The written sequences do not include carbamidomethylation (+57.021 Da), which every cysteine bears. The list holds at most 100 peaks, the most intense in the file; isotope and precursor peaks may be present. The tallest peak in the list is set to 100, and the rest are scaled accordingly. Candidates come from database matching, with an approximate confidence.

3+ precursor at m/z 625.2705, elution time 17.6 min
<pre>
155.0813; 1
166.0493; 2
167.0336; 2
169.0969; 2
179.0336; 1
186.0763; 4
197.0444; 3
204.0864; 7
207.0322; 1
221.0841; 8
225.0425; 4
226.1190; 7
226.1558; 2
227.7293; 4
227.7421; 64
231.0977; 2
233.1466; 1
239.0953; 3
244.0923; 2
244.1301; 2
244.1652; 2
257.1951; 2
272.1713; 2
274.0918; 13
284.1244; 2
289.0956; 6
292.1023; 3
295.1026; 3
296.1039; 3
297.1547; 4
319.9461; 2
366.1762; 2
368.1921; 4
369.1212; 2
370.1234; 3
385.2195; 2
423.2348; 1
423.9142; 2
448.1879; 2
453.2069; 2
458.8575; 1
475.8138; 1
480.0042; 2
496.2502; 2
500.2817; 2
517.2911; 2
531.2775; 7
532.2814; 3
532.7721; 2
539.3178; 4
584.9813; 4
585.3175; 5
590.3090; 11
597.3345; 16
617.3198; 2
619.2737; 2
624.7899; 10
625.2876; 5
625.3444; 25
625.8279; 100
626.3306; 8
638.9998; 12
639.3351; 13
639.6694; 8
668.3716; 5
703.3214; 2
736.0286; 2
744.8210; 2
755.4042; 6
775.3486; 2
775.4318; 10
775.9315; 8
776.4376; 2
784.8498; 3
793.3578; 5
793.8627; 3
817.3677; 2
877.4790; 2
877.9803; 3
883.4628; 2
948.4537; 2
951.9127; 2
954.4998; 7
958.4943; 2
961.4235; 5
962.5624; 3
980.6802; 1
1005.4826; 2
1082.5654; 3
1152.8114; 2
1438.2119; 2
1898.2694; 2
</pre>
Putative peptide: AGCPPGNSTAGSNGDPDATK (fairly high, 90%)
Modifications: only the fixed ones; Calculated mass: 1872.7908 Da; Precursor error: -0.6 ppm; Explained intensity: 8%; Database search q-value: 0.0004
Marked peaks:
mz,ion
531.2775,y5+
703.3214,y7+ +GD
817.3677,y8+ +N
961.4235,y10+ +GS
744.8210,y16++
793.3578,y17++ +P
289.0956,b3+ +AGC
784.8498,y17-NH3++
619.2737,p-H2O+++
532.2814,y5+ isotope
793.8627,y17++ isotope
Looks chimeric with: APQAQSAPGPAGAK/2 at m/z 625.83, with b2+ 169.0969, b3+ 297.1547, b4+ 368.1921, b5+ 496.2502, y6+ 500.2817, y7+ 597.3345, y8+ 668.3716, y9+ 755.4042, y10+ 883.4628, y11+ 954.4998

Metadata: The sample was digested using trypsin. Fragmentation was carried out by HCD.